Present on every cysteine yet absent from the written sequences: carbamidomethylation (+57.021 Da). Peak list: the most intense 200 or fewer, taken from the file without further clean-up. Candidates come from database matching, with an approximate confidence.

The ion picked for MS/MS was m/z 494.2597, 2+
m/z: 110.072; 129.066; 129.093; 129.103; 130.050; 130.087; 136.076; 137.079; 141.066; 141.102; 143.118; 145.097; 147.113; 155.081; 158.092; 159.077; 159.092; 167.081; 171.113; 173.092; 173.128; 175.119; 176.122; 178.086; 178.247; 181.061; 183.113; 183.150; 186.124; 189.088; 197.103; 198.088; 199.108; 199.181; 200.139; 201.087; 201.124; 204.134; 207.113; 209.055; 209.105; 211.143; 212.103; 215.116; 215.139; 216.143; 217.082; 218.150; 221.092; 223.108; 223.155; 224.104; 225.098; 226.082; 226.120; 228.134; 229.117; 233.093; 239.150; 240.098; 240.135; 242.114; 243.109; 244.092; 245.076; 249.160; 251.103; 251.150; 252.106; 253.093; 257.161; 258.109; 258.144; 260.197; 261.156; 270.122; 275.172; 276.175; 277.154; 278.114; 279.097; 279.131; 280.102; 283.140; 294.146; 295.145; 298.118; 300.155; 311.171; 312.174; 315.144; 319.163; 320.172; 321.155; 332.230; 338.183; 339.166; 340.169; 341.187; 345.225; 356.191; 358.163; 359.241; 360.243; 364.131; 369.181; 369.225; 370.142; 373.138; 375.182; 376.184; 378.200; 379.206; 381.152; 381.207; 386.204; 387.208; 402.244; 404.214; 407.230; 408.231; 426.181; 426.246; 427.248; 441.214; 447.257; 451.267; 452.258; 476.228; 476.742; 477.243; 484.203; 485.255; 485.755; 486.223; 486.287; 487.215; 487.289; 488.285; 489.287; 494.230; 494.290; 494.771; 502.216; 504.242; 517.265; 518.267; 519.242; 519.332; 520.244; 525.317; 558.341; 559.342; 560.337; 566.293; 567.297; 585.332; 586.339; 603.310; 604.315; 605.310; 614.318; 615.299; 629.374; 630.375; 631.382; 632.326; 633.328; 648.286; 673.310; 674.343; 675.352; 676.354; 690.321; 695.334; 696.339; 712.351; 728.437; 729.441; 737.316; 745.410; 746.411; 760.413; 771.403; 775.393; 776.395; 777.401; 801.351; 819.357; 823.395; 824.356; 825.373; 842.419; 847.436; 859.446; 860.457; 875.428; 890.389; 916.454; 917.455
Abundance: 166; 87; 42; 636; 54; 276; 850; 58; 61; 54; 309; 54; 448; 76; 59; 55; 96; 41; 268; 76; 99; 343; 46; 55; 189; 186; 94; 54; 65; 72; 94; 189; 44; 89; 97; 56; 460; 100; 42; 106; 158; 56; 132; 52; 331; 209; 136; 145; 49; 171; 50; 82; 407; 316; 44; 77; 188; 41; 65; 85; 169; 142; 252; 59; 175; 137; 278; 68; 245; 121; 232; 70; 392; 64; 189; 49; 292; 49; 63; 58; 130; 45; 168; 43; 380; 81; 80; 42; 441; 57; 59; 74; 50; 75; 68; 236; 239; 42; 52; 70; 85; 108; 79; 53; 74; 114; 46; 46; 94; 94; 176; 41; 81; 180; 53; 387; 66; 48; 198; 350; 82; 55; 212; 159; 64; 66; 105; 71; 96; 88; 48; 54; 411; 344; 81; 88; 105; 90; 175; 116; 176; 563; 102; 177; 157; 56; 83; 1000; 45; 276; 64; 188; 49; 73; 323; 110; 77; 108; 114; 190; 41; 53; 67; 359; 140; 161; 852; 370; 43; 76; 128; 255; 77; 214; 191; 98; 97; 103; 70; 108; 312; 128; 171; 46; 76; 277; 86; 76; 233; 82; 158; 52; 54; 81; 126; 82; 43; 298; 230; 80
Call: QNIIDEQK, probability 99%
Modified residues: none
Calculated monoisotopic mass: 986.5033 Da
Precursor error: +1.6 ppm
Measured neutral mass: 986.505 Da
Matched peaks:
y4	519.242
y5	632.326
y1-H2O	129.103
y1	147.113
precursor-H2O++	485.255
b2-H2O	225.098
y2-NH3	258.144
y3-H2O	386.204
y5 13C	633.328
precursor-H2O++ 13C	485.755
b5-H2O	566.293
b2-NH3	226.082
y6	745.410
y2	275.172
y1-NH3	130.087
y4 13C	520.244
b2	243.109
b3-NH3	339.166
b3-H2O	338.183
y2-H2O	257.161
y3	404.214
b6-H2O	695.334
y4-NH3	502.216
y6 13C	746.411
y7	859.446
b5-H2O 13C	567.297
internal IDE	358.163
b4-H2O	451.267
b6-H2O 13C	696.339
internal DEQ	373.138
b3	356.191
y7 13C	860.457
b7-H2O	823.395
internal IDEQ	486.223
y5-NH3	615.299
y3-H2O 13C	387.208
y7-NH3	842.419
y5-H2O	614.318
a2	215.116
y2 13C	276.175
b3-NH3 13C	340.169

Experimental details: The material is from Moorella thermoacetica ATCC 39073. Conditions of this sample: strain: ATCC 39073. The peptides come from proteins digested with trypsin. Mass spectrometer Orbitrap Fusion Lumos, fragmentation HCD.